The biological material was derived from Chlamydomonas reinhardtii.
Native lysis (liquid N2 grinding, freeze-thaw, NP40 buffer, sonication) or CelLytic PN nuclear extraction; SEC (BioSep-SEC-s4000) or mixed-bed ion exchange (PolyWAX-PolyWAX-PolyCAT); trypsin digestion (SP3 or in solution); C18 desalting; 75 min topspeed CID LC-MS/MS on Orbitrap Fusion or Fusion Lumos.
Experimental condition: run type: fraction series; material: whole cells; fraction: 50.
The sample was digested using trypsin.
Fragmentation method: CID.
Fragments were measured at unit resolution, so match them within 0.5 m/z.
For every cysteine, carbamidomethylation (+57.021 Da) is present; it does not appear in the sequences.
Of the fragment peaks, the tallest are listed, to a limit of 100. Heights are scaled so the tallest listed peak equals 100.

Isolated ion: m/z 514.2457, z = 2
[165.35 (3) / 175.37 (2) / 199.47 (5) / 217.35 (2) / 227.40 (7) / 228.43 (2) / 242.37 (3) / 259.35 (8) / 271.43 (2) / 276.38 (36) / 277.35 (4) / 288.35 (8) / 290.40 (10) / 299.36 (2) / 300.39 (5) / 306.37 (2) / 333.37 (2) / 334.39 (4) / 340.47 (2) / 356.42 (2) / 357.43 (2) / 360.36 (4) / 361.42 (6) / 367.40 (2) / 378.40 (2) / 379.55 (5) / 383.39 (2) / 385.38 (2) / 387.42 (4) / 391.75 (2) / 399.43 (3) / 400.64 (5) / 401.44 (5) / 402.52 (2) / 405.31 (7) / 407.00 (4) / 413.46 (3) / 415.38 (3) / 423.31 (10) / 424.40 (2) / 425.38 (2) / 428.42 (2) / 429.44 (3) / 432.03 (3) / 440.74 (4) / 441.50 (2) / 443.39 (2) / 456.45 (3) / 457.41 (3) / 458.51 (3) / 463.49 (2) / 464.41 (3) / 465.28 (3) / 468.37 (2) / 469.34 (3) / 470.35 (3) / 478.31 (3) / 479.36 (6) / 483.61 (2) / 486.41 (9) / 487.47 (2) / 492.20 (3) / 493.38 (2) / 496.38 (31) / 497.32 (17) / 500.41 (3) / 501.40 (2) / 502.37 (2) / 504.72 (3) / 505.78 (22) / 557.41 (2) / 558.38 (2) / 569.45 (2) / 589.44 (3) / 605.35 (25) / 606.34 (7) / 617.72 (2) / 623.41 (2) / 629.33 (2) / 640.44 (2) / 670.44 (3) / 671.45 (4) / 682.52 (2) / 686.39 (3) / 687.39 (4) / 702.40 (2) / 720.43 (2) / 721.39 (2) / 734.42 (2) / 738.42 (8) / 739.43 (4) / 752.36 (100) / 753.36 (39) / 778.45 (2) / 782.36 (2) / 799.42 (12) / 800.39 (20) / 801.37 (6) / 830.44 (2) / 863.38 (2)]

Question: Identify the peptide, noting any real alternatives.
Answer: FQFSLDDR - secure

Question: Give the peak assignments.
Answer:
752.36 y6
753.36 y6 isotope
276.38 b2
605.35 y5
290.40 y2
423.31 b3
738.42 b6
259.35 b2-NH3
739.43 b6 isotope
500.41 y4-H2O
424.40 b3 isotope
623.41 b5

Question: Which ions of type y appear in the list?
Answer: y2, y5 and y6.

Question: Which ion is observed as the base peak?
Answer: m/z 752.36 is labelled y6, which refers to the last 6 residues (FSLDDR), charge 1+.

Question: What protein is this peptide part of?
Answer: Exosome complex component RRP45 (CHLRE_03g175000v5, A0A2K3DXB8), residues 41 to 48.